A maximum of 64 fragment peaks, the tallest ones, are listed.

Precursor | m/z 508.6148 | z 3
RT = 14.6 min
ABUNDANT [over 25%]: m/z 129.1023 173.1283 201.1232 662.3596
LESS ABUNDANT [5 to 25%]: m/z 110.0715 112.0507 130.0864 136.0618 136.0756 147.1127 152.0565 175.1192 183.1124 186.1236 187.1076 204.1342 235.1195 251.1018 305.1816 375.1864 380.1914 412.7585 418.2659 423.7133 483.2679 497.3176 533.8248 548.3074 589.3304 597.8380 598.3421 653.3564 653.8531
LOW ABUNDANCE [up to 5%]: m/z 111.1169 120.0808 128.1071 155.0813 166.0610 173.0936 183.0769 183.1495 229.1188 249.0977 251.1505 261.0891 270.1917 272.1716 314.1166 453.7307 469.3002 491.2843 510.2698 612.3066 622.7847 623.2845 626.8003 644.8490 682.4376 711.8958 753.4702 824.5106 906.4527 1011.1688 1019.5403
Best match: TVEVNGNRVHLTGK
Probability: 99%
Monoisotopic mass: 1522.8216 Da; Precursor error: +0.6 ppm; Explained intensity: 61%; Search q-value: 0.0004; Protein match: Cell cycle transcriptional regulator CtrA (ctrA, B8H358); Residues: 140-153; Species: Caulobacter vibrioides; Order not shown by the fragments: G6-H10
Peak assignments:
110.0715  Imm-H
129.1023  y1-18
130.0864  y1-17
147.1127  y1
173.1283  a2
183.1124  b2-18
186.1236  y2-18
187.1076  y2-17
201.1232  b2
204.1342  y2
229.1188  int. VE
251.1505  int. HL
305.1816  y3
418.2659  y4
491.2843  y9^2
548.3074  y10^2
589.3304  y11-17^2
597.8380  y11^2
653.3564  y12-18^2
653.8531  y12-17^2
662.3596  y12^2
711.8958  y13^2
Likely interfering peptide: EAMEEIAAGKPPRK (3+), giving y4 497.3176, y6 682.4376, y7 753.4702, y8 824.5106

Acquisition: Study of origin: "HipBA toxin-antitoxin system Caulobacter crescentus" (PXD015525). Origin (species): Caulobacter vibrioides NA1000. Sample details: strain: NA1000; material: cells; genotype: wild type; time: exponential phase; medium: PYE; extract: SCX fraction, IMAC phosphopeptide enrichment. The peptides result from digestion with trypsin. MS2 spectra: HCD, acquired on Q Exactive.